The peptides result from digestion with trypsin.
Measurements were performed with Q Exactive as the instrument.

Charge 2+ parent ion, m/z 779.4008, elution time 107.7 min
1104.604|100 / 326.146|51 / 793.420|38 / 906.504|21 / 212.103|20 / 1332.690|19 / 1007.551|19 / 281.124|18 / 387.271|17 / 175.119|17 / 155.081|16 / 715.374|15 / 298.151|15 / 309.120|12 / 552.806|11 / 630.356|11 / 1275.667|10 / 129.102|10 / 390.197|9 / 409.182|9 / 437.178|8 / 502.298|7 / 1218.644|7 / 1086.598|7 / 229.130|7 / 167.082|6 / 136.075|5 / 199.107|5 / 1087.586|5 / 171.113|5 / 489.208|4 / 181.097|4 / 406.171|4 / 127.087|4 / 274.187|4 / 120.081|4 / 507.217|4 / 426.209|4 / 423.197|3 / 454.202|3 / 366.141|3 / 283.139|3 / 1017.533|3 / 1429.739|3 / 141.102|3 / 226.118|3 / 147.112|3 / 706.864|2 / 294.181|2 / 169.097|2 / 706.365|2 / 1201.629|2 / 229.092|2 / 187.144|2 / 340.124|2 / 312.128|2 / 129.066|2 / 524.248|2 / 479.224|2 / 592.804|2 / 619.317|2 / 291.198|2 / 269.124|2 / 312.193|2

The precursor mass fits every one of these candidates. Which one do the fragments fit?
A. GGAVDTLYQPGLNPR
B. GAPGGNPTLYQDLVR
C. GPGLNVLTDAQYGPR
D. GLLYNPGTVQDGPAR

GAPGGNPTLYQDLVR, labeled B. b and y ion matches: 1 for A, 19 for B, 3 for C and 3 for D.

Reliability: fairly high, 90%
Ion assignments: int. PG-CO 127.087; b2 129.066; immonium Y 136.075; int. AP-CO 141.102; int. PG 155.081; int. AP 169.097; int. PT-CO 171.113; y1 175.119; int. PT-H2O 181.097; int. PT 199.107; int. NP 212.103; b3 226.118; int. GGN 229.092; int. GNP 269.124; y2 274.187; b4 283.139; int. PTL-H2O 294.181; int. PTL 312.193; int. PGGN 326.146; y3 387.271; int. PGGNP 423.197; a6 426.209; b6-NH3 437.178; b6 454.202; y4 502.298; int. PGGNPT 524.248; y9++ 552.806; y5 630.356; y13-H2O++ 706.365; y13-NH3++ 706.864; y13++ 715.374; y6 793.420; y7 906.504; y8 1007.551; y9-H2O 1086.598; y9-NH3 1087.586; y9 1104.604; y10-NH3 1201.629; y10 1218.644; y11 1275.667; y12 1332.690; y13 1429.739